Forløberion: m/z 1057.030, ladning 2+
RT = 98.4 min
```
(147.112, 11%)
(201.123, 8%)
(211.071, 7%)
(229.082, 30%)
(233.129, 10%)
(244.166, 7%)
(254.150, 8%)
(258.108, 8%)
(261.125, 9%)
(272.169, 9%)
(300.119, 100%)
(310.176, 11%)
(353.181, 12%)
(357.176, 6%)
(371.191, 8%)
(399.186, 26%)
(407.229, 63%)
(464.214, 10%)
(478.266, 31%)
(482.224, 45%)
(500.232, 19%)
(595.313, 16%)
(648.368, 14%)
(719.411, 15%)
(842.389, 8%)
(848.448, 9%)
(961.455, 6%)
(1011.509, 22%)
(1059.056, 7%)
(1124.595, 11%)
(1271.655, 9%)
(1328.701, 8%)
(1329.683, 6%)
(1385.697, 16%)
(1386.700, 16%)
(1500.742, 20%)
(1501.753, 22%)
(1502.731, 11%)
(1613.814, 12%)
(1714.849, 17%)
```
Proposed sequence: (+42.01)-ADAVTLDGGFIYEAGLAPYK
Match confidence: fairly confident, 85%
Modifications: acetylation on the N-terminus; Calculated mass: 2112.0415 Da; Intensity explained: 88%; From protein: Lactotransferrin (LTF, P02788); Protein positions: 73-92; Measured neutral mass: 2112.045 Da; Order taken from the database: A1-D2, G15-L16
Fragment matches:
147.112	y1 +K
310.176	y2 +Y
407.229	y3 +P
478.266	y4 +A
648.368	y6 +GL
719.411	y7 +A
848.448	y8 +E
1011.509	y9 +Y
1124.595	y10 +I
1271.655	y11 +F
1328.701	y12 +G
1385.697	y13 +G
1500.742	y14 +D
1613.814	y15 +L
1714.849	y16 +T
229.082	b2 +(+42.01)-AD
300.119	b3 +A
399.186	b4 +V
500.232	b5 +T
842.389	b9
211.071	b2-H2O
482.224	b5-H2O
595.313	b6-H2O
371.191	a4
201.123	int(VT)
233.129	int(PY-CO)
258.108	int(EAG)
261.125	int(PY)
1386.700	y13 M+1
1501.753	y14 M+1

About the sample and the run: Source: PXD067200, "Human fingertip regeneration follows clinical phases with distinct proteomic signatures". Species sampled: Homo sapiens. Experimental condition: material: wound fluid; clinical group: fingertip amputation wound; treatment: silicone finger cap. The proteins had been digested by trypsin. Measured on Q Exactive HF.